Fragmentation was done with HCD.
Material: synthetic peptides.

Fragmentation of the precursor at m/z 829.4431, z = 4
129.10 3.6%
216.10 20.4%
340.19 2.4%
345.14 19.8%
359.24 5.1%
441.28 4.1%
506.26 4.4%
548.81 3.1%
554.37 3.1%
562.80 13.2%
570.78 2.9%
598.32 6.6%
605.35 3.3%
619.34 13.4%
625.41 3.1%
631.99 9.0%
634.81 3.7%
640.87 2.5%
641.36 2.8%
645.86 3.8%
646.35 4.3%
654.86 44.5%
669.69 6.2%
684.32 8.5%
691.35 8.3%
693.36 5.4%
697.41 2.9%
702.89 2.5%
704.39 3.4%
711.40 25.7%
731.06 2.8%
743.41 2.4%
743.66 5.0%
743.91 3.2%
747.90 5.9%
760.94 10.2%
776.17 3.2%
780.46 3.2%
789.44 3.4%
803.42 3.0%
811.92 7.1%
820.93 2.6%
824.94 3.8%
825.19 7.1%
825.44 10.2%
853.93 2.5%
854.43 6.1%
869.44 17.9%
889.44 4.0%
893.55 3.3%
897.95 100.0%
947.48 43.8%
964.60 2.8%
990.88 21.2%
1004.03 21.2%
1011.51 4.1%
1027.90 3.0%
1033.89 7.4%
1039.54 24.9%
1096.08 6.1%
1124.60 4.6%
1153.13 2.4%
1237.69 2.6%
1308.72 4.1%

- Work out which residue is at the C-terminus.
  That is arginine (R).

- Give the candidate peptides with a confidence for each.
  SQEPLEKAQLLALVGDQLIQSHHYAADAIR - 99%

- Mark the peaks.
  b2+ 216.10; internal-EPL 340.19; b3+ 345.14; y3+ 359.24; internal-KAQL 441.28; b9++ 506.26; b10++ 562.80; y10++ 570.78; b11++ 619.34; y17+++ 631.99; y11++ 634.81; b12-H2O++ 645.86; b12-NH3++ 646.35; b12++ 654.86; y18+++ 669.69; b6+ 684.32; y12++ 691.35; y19+++ 693.36; b13-NH3++ 702.89; b13++ 711.40; y20+++ 731.06; y27++++ 743.41; y27++++ 13C 743.66; y27++++ 13C2 743.91; y13++ 747.90; b14++ 760.94; b15++ 789.44; y14-NH3++ 803.42; y14++ 811.92; prec-H2O++++ 824.94; prec-NH3++++ 825.19; prec-NH3++++ 13C 825.44; y15++ 869.44; y16-NH3++ 889.44; y16++ 897.95; y17++ 947.48; y27+++ 990.88; y18++ 1004.03; b9+ 1011.51; y28+++ 1033.89; y19++ 1039.54; y20++ 1096.08; b10+ 1124.60; b11+ 1237.69; b12+ 1308.72